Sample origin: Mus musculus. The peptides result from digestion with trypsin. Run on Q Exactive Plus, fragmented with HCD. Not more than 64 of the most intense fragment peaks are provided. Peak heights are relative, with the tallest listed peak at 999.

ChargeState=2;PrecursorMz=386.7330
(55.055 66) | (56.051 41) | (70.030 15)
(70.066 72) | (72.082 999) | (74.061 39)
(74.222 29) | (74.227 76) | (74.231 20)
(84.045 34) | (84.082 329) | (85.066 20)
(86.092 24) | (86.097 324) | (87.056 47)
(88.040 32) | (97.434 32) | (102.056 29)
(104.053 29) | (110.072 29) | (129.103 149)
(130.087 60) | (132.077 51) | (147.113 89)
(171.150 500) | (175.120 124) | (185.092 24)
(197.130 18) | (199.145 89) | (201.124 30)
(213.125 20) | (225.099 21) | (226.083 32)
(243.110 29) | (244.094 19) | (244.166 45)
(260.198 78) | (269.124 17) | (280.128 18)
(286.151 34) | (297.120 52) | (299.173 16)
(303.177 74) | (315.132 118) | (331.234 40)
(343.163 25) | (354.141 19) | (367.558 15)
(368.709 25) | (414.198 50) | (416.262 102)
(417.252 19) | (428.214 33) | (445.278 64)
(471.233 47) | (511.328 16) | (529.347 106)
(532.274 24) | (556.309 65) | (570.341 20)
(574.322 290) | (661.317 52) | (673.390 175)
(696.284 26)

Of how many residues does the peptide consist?
Peptide length = 7 residues.

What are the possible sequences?
VVENALK (prob. 99%)

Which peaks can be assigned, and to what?
147.113 = y(1) | 260.198 = y(2) | 331.234 = y(3) | 445.278 = y(4) | 574.322 = y(5) | 673.390 = y(6) | 199.145 = b(2) | 129.103 = y(1)-H2O | 130.087 = y(1)-NH3 | 556.309 = y(5)-H2O | 171.150 = a(2) | 226.083 = internal EN-H2O | 244.094 = internal EN | 297.120 = internal ENA-H2O | 299.173 = internal NAL | 315.132 = internal ENA | 343.163 = internal VEN | 414.198 = internal VENA | 428.214 = internal ENAL | 72.082 = V immonium | 84.045 = E-H2O immonium | 84.082 = K-NH3 immonium | 86.097 = L/I immonium | 87.056 = N immonium | 102.056 = E immonium